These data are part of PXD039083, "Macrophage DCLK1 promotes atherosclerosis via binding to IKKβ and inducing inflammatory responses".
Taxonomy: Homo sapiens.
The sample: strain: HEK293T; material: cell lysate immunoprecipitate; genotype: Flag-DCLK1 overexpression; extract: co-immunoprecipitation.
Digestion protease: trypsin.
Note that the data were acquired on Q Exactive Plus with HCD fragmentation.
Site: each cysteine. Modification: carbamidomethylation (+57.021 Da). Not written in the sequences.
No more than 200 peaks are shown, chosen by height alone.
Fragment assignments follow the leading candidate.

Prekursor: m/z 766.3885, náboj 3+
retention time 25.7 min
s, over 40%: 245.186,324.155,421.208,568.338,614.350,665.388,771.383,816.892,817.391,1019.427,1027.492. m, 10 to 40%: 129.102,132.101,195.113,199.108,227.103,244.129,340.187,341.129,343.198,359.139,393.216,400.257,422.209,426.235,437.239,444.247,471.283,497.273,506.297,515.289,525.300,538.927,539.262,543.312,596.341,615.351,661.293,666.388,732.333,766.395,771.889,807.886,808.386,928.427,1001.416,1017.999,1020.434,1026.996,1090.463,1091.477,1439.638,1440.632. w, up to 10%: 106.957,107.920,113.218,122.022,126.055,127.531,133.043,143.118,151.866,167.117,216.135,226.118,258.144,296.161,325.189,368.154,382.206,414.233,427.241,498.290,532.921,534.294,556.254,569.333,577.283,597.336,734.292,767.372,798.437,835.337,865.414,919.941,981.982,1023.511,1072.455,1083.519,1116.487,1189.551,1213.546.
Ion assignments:
ion	m/z
y1	132.10
imm C(cam)	133.04
int PP-CO	167.12
int PP	195.11
int PT	199.11
int SK	216.14
int PE	227.10
int DK	244.13
y2	245.19
int PPE	324.16
b3-H2O	325.19
int PEL	340.19
int PTC-H2O	341.13
b3	343.20
int PTC	359.14
int KTVA	400.26
int SKPT	414.23
int PPPE	421.21
int PPPE M+1	422.21
b4-H2O	426.24
b4-H2O M+1	427.24
int PPEL	437.24
b4	444.25
y4	471.28
b5-H2O	525.30
int PPPEL	534.29
b5	543.31
y5	568.34
b6-H2O	596.34
b6-NH3	597.34
b6	614.35
b6 M+1	615.35
y6	665.39
y6 M+1	666.39
b8	798.44
b15-H2O^2+	807.89
b15-H2O^2+ M+1	808.39
b15^2+	816.89
b15^2+ M+1	817.39
b16^2+	865.41
b19-H2O^2+	1018.00
y9	1023.51
b19^2+	1027.00
b19^2+ M+1	1027.49
b20^2+	1083.52
Potential peptides:
* VDKTVAPSTCSKPTCPPPELL: very strong, 99%
Elemental formula: C99H165N25O33S2
Calculated mass: 2296.1443 Da
Precursor error: -0.3 ppm
Explained intensity: 65%
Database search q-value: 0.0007
Observed mass: 2296.144 Da
Cleavage: one end was not made by the enzyme
Stretches of unproven order: V1-K3, P7-S8, T9-K12, P13-C15, P18-E19